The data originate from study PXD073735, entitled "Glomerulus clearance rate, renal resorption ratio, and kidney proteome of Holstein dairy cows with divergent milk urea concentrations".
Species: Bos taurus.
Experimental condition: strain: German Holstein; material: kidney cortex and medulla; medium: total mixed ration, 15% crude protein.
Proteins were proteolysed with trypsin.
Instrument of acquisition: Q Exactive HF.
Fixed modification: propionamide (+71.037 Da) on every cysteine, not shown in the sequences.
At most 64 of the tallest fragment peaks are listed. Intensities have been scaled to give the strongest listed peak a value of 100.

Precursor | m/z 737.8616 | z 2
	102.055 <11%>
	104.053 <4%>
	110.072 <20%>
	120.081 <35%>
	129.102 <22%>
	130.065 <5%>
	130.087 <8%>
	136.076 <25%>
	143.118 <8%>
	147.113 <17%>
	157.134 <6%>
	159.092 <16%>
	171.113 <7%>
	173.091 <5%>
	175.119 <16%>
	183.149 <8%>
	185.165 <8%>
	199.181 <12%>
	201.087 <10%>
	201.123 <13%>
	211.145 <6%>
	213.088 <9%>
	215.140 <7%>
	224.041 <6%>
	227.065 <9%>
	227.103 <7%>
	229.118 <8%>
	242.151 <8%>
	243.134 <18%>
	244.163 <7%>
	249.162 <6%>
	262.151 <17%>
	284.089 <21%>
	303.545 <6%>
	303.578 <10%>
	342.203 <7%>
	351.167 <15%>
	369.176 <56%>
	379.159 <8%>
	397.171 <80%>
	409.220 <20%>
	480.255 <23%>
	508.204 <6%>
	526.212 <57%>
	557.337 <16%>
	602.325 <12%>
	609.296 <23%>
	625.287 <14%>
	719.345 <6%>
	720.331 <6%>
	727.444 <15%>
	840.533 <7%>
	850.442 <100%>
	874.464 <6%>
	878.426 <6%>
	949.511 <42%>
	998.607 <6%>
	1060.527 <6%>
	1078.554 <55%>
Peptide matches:
#1 EN(-17.03)GIEVLQEAFSR - likely, 70%
#2 something unlisted - long shot, 30%
Precursor neutral mass: 1473.709 Da
Peak labels:
a1	102.055
Imm-F	120.081
int. GI-CO	143.118
int. GI	171.113
int. EA-CO	173.091
y1	175.119
int. EA	201.087
int. EV-CO	201.123
int. IE-CO	215.140
b2	227.065
int. EV	229.118
int. LQ	242.151
int. IE	243.134
y2	262.151
b3	284.089
int. IEV	342.203
y6(2+)	369.176
b4-H2O	379.159
b4	397.171
y3	409.220
y4	480.255
b5-H2O	508.204
b5	526.212
y5	609.296
b6	625.287
y6-H2O	719.345
y6-NH3	720.331
y7	850.442
y8	949.511
y9-H2O	1060.527
y9	1078.554